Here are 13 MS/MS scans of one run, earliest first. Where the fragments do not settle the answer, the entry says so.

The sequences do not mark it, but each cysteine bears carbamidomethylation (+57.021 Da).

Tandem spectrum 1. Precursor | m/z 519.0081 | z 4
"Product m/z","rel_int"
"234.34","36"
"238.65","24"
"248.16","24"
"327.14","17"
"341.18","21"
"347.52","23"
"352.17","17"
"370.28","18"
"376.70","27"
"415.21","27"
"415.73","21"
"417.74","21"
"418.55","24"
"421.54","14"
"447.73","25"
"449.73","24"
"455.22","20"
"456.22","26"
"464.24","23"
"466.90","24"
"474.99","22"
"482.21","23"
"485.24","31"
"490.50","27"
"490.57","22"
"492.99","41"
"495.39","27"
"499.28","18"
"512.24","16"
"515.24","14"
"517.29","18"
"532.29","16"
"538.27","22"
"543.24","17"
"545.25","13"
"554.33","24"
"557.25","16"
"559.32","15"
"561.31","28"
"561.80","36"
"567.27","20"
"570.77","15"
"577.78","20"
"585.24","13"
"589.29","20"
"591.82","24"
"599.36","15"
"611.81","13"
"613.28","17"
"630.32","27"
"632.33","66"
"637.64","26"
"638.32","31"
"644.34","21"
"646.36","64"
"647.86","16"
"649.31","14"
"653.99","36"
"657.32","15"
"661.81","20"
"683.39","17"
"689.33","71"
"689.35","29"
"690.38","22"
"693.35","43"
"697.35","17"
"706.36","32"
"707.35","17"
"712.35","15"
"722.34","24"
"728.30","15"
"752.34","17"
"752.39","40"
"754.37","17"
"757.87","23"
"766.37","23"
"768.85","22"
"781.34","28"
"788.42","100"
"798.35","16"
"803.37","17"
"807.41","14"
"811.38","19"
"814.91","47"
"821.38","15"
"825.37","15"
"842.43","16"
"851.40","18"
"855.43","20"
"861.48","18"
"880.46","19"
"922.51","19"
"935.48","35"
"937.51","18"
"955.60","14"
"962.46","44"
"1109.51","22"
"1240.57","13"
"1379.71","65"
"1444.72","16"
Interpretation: NAMKESHPDKFVGDEAGLK
Reliability: highly likely, 90%
Ions assigned:
  517.29 y5
  632.33 y6
  689.35 y7
  788.42 y8
  935.48 y9
  532.29 y10^2+
  638.32 y12^2+
  814.91 y15^2+
  798.35 b7
  499.28 y5-18
  781.34 b7-17
  712.35 b13-18^2+

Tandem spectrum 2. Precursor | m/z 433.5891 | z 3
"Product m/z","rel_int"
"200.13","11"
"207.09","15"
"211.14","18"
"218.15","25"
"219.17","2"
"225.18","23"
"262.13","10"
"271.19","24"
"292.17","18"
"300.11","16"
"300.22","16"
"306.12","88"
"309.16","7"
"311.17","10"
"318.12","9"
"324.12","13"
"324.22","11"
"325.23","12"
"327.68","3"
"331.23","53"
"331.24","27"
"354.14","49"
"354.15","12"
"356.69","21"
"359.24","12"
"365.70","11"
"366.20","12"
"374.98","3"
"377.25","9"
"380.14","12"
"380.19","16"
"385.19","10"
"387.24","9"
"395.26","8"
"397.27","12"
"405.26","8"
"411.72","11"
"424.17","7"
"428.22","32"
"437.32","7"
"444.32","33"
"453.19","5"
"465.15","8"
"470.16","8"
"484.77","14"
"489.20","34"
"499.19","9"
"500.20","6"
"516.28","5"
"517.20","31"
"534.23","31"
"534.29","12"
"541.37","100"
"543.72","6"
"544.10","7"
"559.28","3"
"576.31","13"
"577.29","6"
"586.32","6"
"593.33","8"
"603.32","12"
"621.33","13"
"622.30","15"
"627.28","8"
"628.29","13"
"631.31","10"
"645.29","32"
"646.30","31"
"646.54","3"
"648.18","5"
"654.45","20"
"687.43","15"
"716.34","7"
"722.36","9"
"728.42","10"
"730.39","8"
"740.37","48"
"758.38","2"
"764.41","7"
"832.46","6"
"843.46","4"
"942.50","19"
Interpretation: HSEYKIPIIAK
Reliability: almost certain, 99%
Ions assigned:
  218.15 y2
  331.24 y3
  444.32 y4
  541.37 y5
  271.19 y5^2+
  654.45 y6
  354.14 b3
  517.20 b4
  645.29 b5
  758.38 b6
  428.22 b7^2+
  484.77 b8^2+
  207.09 b2-18
  499.19 b4-18
  627.28 b5-18
  740.37 b6-18
  324.22 internal IPI
  380.14 internal SEY
  395.26 internal PIIA
  534.29 internal EYKI

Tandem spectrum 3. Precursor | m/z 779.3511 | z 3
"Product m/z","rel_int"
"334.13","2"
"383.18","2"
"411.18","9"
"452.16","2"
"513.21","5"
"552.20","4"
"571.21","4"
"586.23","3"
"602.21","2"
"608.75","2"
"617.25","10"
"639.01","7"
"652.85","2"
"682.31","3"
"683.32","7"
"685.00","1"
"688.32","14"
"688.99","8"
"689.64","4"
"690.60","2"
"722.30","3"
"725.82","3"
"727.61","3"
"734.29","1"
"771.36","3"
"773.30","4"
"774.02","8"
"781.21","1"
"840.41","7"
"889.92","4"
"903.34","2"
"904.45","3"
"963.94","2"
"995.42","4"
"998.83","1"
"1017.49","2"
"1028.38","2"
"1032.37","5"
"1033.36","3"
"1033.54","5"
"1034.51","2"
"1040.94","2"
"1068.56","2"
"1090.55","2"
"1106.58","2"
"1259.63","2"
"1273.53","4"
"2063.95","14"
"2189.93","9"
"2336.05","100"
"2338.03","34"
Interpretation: CLHCSNMESLATNAERDSIK
Reliability: highly likely, 90%
Ions assigned:
  1033.54 y9
  652.85 y12^2+
  688.32 y18^3+
  411.18 b3
  571.21 b4
  903.34 b7
  452.16 b7^2+
  1032.37 b8
  995.42 b17^2+
  2189.93 b19
  383.18 a3
  2336.05 precursor

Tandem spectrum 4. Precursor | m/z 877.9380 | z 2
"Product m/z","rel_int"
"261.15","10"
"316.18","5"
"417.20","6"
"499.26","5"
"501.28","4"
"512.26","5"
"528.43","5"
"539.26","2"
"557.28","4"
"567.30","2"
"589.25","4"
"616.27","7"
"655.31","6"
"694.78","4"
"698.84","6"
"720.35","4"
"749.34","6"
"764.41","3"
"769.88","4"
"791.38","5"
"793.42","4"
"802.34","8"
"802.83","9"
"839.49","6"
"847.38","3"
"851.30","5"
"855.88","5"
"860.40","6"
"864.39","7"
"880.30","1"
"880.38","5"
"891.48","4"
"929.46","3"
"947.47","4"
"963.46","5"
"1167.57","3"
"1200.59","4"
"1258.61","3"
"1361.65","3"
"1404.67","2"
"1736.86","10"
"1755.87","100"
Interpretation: HTIFGHVVSGMDNVNK
Reliability: highly likely, 90%
Ions assigned:
  261.15 y2
  864.39 y8
  963.46 y9
  499.26 b4
  891.48 b8

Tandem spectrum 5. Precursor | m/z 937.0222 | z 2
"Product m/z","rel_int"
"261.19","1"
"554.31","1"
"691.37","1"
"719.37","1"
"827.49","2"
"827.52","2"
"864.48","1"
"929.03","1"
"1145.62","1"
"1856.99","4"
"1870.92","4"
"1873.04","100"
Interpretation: KTLVTNAVTQVSGENLAK
Reliability: about even, 60%
Ions assigned:
  1145.62 y11
  827.49 b8
  864.48 y17-17^2+
  1873.04 precursor

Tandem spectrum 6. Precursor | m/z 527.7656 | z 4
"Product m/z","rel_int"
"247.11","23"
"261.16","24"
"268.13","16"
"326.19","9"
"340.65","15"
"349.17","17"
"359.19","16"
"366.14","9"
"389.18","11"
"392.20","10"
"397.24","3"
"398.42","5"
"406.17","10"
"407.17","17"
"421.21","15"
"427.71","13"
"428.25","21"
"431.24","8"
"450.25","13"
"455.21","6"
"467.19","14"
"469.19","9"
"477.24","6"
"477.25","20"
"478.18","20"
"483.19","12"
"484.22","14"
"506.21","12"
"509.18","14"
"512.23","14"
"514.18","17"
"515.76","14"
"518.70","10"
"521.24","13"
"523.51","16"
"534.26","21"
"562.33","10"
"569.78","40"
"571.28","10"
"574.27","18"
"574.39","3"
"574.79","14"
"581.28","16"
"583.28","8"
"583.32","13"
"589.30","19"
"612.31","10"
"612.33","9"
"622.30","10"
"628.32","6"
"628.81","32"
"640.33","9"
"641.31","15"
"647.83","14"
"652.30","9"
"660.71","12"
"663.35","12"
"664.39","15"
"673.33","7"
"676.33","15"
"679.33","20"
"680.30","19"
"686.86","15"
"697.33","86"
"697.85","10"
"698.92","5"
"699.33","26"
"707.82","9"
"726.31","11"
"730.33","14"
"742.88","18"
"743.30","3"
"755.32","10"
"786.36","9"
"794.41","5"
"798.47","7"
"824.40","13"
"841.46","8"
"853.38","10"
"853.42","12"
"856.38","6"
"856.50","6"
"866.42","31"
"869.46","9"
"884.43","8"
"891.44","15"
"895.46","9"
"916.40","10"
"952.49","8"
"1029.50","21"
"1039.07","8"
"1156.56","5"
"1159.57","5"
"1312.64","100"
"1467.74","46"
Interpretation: KYGGAYGVGVQYAHEMLKH
Reliability: highly likely, 90%
Ions assigned:
  794.41 y6
  1156.56 y9
  628.32 y10^2+
  1312.64 y11
  477.25 b5
  697.33 b7
  349.17 b7^2+
  853.42 b9
  952.49 b10
  569.78 y9-18^2+
  647.83 y11-18^2+
  697.85 y12-17^2+
  389.18 b4-17
  622.30 b6-18
  679.33 b7-18
  680.30 b7-17
  340.65 b7-17^2+
  523.51 precursor-17^4+
  469.19 internal AHEM

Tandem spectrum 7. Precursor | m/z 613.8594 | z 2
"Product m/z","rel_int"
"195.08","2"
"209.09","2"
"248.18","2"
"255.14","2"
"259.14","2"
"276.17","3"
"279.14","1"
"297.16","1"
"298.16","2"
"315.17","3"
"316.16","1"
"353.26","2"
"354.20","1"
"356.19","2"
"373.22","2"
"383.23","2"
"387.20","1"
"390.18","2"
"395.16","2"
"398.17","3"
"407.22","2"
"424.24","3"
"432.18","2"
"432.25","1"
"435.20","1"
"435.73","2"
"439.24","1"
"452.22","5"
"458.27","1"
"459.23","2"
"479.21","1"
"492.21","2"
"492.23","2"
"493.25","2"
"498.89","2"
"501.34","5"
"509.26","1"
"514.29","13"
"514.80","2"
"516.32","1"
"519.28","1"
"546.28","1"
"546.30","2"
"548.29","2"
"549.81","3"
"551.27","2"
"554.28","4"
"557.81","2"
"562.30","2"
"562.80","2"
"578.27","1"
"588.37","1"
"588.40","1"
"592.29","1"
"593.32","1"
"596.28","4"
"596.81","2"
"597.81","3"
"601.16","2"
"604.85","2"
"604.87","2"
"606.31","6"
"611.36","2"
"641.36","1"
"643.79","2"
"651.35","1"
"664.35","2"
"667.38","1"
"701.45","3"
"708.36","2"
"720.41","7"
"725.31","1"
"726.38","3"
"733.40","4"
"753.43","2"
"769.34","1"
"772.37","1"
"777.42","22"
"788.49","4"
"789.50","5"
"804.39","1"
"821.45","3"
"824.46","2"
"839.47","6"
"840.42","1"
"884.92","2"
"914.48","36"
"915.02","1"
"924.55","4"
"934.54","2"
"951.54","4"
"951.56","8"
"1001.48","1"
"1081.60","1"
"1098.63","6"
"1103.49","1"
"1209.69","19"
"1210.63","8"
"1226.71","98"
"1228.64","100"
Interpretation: KFYSISLIQK
Reliability: highly likely, 90%
Ions assigned:
  501.34 y4
  588.37 y5
  701.45 y6
  788.49 y7
  951.56 y8
  1098.63 y9
  549.81 y9^2+
  276.17 b2
  726.38 b6
  839.47 b7
  1081.60 y9-17
  259.14 b2-17
  708.36 b6-18
  821.45 b7-18
  934.54 b8-18
  248.18 a2
  604.85 precursor-18^2+
  1226.71 precursor

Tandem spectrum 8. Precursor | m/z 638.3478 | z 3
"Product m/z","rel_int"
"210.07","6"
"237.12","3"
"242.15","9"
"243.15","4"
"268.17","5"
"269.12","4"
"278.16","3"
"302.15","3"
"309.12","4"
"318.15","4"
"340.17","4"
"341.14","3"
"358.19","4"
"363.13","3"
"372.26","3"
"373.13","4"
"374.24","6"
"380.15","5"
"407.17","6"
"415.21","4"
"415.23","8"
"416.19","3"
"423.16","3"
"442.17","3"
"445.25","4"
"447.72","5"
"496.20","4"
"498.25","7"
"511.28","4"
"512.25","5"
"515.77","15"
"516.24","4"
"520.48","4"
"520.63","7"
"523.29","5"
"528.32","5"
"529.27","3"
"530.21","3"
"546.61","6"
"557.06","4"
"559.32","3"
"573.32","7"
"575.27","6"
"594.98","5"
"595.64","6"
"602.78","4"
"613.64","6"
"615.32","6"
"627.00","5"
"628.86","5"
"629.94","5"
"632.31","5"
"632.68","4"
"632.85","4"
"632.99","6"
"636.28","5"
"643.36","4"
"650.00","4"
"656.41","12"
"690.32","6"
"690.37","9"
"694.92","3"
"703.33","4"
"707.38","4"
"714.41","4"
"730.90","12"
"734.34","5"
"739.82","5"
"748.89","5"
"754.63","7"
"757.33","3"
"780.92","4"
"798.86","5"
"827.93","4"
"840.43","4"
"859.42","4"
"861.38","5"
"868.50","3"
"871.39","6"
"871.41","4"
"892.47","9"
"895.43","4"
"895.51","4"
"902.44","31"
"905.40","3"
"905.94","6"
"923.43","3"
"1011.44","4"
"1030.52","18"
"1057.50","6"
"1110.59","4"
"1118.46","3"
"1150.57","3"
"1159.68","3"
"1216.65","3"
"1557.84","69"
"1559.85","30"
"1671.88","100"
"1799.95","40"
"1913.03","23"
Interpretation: LQNPGFLLKPDMNANIK
Reliability: almost certain, 99%
Ions assigned:
  374.24 y3
  559.32 y5
  690.37 y6
  902.44 y8
  1030.52 y9
  515.77 y9^2+
  628.86 y11^2+
  730.90 y13^2+
  1557.84 y14
  1671.88 y15
  1799.95 y16
  242.15 b2
  827.93 y15-17^2+
  632.68 precursor-17^3+
  1913.03 precursor
  269.12 internal NPG
  302.15 internal PGF
  416.19 internal NPGF
  528.32 internal PGFLL
  656.41 internal PGFLLK

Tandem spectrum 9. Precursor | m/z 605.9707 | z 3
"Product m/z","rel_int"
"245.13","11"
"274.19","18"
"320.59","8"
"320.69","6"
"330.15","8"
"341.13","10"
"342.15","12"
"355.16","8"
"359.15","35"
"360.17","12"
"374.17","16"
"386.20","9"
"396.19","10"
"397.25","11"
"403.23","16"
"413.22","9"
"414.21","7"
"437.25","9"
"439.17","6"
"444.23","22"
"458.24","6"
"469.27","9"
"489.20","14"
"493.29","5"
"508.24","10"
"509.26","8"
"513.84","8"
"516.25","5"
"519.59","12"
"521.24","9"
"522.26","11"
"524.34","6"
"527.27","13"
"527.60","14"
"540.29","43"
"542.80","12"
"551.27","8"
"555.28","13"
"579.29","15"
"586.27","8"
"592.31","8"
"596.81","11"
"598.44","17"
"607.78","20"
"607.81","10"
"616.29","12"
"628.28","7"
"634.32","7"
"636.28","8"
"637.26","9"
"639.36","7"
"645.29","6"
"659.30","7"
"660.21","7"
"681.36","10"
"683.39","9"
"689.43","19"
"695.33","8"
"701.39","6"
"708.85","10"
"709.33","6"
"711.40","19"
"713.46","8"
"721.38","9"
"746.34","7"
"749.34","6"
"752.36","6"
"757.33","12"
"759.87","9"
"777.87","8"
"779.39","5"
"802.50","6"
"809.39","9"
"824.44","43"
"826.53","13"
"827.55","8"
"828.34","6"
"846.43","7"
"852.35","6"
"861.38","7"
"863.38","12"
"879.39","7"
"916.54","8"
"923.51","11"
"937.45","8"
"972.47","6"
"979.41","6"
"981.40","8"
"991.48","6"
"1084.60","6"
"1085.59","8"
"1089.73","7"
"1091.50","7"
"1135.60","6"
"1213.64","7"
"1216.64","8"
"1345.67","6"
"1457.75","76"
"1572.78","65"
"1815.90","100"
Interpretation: DKDPFEFINAVHEVR
Reliability: almost certain, 99%
Ions assigned:
  274.19 y2
  403.23 y3
  540.29 y4
  639.36 y5
  824.44 y7
  469.27 y8^2+
  1084.60 y9
  542.80 y9^2+
  1213.64 y10
  1457.75 y12
  1572.78 y13
  359.15 b3
  879.39 b7
  386.20 y3-17
  861.38 b7-18
  1815.90 precursor
  374.17 internal PFE
  489.20 internal DPFE
  521.24 internal PFEF

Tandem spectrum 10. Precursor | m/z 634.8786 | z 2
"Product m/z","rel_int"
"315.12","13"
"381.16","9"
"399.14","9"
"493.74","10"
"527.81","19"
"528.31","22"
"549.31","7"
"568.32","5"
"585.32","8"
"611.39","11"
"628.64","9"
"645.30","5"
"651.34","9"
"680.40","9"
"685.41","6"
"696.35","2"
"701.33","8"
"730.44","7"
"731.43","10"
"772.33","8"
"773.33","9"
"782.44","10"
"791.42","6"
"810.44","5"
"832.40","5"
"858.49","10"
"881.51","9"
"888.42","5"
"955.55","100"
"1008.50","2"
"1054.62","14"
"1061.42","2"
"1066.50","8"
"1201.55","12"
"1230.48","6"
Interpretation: TLVPQVIEELK
Reliability: highly likely, 90%
Ions assigned:
  730.44 y6
  955.55 y8
  1054.62 y9
  527.81 y9^2+
  528.31 y9^2+ isotope

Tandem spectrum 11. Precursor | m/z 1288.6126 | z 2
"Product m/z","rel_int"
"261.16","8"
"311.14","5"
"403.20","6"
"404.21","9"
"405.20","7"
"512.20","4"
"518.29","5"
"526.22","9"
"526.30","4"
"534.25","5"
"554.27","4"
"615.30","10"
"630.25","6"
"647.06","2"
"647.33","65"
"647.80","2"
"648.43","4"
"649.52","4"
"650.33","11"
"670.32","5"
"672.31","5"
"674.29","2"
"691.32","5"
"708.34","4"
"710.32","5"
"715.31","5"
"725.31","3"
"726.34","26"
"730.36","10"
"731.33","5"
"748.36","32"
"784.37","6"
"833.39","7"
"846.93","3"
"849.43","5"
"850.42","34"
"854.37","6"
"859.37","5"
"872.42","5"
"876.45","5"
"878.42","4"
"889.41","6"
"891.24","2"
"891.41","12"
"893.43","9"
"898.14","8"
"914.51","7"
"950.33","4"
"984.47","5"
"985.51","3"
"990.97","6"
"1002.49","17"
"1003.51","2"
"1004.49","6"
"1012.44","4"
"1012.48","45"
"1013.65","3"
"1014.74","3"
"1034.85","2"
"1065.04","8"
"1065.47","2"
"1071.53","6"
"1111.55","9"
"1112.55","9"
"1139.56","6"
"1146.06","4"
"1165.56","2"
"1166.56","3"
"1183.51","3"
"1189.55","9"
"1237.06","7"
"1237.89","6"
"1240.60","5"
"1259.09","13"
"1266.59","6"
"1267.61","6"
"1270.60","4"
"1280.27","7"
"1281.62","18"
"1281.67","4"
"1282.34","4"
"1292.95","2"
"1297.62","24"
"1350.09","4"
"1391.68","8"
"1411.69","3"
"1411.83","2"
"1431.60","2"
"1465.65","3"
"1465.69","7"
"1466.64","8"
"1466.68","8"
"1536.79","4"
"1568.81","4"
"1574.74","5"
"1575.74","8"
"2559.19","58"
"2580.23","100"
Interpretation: LSSYFQYLYNGEVYTTPFNNR
Reliability: almost certain, 99%
Ions assigned:
  403.20 y3
  647.33 y5
  748.36 y6
  849.43 y7
  1012.48 y8
  1111.55 y9
  1240.60 y10
  1297.62 y11
  1411.69 y12
  1574.74 y13
  726.34 b6
  889.41 b7
  1002.49 b8
  1165.56 b9
  1465.65 b12
  730.36 y6-18
  708.34 b6-18
  984.47 b8-18
  1112.55 y9 isotope
  1575.74 y13 isotope

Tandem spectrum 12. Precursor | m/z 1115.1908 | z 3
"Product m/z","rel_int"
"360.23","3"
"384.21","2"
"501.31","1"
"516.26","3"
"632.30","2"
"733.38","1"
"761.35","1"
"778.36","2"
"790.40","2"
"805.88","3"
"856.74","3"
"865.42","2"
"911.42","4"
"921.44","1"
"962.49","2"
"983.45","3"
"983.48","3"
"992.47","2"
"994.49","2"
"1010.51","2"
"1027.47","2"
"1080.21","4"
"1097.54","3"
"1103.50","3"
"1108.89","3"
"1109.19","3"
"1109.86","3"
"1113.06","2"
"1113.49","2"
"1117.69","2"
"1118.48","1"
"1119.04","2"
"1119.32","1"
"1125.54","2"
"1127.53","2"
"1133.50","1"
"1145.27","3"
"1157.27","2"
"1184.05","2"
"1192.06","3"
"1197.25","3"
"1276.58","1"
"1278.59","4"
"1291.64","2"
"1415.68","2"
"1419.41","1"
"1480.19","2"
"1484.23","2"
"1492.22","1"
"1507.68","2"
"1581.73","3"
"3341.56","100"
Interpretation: VSSLEDFAIEVTSEPEKDFNNAMGQESLTR
Reliability: highly likely, 90%
Ions assigned:
  733.38 y6
  790.40 y7
  921.44 y8
  992.47 y9
  805.88 y14^2+
  983.45 y17^2+
  516.26 b5
  778.36 b7
  962.49 b9
  1291.64 b12
  1109.19 precursor-18^3+

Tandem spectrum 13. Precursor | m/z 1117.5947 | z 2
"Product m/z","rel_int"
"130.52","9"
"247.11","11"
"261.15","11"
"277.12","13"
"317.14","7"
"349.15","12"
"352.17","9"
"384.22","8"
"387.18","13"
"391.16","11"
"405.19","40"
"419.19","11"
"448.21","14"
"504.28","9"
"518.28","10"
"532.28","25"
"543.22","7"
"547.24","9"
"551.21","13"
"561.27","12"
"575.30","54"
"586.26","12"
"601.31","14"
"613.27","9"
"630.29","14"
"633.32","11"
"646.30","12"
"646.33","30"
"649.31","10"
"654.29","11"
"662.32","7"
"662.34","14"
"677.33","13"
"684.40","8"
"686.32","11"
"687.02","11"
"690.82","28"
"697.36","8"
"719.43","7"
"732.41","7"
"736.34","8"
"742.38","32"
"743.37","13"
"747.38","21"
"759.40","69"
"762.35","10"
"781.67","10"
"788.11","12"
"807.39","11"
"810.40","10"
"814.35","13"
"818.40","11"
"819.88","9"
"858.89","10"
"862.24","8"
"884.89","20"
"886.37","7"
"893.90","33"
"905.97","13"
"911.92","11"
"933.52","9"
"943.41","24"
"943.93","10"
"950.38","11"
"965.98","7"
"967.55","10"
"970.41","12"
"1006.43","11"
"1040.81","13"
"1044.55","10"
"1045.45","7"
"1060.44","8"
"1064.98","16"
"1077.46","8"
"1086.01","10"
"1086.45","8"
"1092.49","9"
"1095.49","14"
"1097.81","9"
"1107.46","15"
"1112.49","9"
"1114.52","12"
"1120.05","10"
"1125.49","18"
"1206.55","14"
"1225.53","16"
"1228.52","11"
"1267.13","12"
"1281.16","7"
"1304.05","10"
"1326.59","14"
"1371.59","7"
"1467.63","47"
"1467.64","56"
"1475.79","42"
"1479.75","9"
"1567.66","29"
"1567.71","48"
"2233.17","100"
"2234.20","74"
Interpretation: GVDFINIPTTLLSMVDASVGGK
Reliability: about even, 60%
Ions assigned:
  261.15 y3
  633.32 y7
  419.19 b4
  532.28 b5
  759.40 b7
  742.38 b7-17
Probable co-eluting peptide: VGYQFNDNWTVGGEFAVSSSNDETTAGIEEK (3+, m/z 1117.84): y4 518.28, y5 575.30, y6 646.33, y7 747.38, y14 1467.64, b14 1567.66

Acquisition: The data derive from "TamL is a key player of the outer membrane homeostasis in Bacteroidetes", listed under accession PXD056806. Source organism: Flavobacterium johnsoniae. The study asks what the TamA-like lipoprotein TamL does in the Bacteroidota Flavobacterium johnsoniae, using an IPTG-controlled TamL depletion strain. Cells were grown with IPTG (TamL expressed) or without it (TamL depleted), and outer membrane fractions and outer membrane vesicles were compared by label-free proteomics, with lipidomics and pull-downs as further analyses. Outer membrane or OMV proteins digested by FASP with trypsin; nanoLC (C18 Aurora 25 cm, 60 min gradient) on timsTOF Pro with DDA-PASEF. The sample: medium: CYE medium. Peptides were generated by digestion with trypsin. Which instrument? timsTOF Pro.